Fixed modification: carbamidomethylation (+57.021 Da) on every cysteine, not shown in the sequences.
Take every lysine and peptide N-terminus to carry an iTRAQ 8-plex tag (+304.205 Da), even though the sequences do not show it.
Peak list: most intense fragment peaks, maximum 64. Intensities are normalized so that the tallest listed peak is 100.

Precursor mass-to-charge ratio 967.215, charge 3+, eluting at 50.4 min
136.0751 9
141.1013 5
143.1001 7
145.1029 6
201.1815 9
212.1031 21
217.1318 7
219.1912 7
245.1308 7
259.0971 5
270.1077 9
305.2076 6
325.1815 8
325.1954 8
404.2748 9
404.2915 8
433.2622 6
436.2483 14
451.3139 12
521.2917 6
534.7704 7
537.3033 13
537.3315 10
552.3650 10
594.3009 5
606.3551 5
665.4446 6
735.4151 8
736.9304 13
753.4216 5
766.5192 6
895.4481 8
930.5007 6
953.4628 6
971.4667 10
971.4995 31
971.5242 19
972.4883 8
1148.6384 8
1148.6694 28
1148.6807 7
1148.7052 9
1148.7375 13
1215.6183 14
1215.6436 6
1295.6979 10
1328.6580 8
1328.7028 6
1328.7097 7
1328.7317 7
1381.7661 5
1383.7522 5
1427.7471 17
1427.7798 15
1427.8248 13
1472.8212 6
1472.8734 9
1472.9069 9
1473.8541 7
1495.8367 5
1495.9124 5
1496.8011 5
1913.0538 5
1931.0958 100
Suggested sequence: VSSYTEPFLVPNLPGDITLTK - 0.90
Chemical formula: C120[13C]14H215N29[15N]2O39; Bond coverage: 9 of 20; Observed mass: 2898.623 Da; Residues whose order the peaks leave open: S2-E6, P7-F8, P11-L13, P14-T18
Annotated peaks:
136.08	immonium Y
270.11	internal PGD
404.27	b1
451.31	y1
552.37	y2
665.44	y3
736.93	y11^2+
971.50	b6
1148.68	y8
1215.62	b8
1328.70	b9
1427.78	b10
1472.87	y11

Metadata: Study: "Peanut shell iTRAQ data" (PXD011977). Origin (species): Arachis hypogaea. Experimental condition: run type: fraction series; material: shell; extract: high-pH reversed-phase peptide fraction; itraq channels: mixed treatment conditions. Peptides were produced with trypsin as the protease. The mass spectrometer was TripleTOF 5600.